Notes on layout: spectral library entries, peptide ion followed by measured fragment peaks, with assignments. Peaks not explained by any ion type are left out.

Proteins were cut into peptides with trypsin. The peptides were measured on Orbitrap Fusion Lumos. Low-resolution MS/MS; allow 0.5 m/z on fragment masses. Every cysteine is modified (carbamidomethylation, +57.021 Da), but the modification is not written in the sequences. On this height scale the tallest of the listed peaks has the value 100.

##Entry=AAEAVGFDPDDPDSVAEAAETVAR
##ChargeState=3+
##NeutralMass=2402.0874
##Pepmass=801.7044
#	Peak m/z	Intensity	annotation
1	343.48	22	b4+
2	414.43	9	a5+
3	442.44	19	b5+
4	446.58	18	y4+
5	575.49	24	y5+
6	646.48	57	y6+ or b7+
7	717.59	50	y7+
8	761.55	17	b8+
9	821.88	11	y16++
10	828.60	10	y8-H2O+
11	846.58	61	y8+
12	899.66	10	y9-H2O+
13	917.62	100	y9+
14	970.58	7	b20-H2O++
15	973.54	7	b10+
16	1016.63	17	y10+
17	1070.66	9	b11-H2O+ or b22-H2O++
18	1088.55	15	b11+
19	1103.61	17	y11+
20	1315.69	31	y13+
21	1369.61	19	b14-H2O+
22	1387.64	13	b14+
Conf.: secure, 99%

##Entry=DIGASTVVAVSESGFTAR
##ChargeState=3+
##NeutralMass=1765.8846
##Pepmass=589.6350
#	Peak m/z	Intensity	annotation
1	229.35	12	b2+ or y2-NH3+
2	286.29	7	b3+
3	347.35	6	y3+
4	357.35	10	b4+
5	494.36	10	y4+
6	527.41	7	b6-H2O+
7	545.43	6	b6+
8	551.45	31	y5+
9	626.44	14	b7-H2O+
10	638.41	57	y6+
11	644.43	12	b7+
12	725.51	7	b8-H2O+
13	743.46	13	b8+
14	749.48	6	y7-H2O+
15	767.45	37	y7+
16	796.53	10	b9-H2O+
17	814.51	13	b9+
18	836.42	11	y8-H2O+
19	854.44	100	y8+
20	953.51	35	y9+
21	1006.56	6	y10-H2O+
22	1024.57	42	y10+
23	1123.61	33	y11+
Conf.: secure, 99%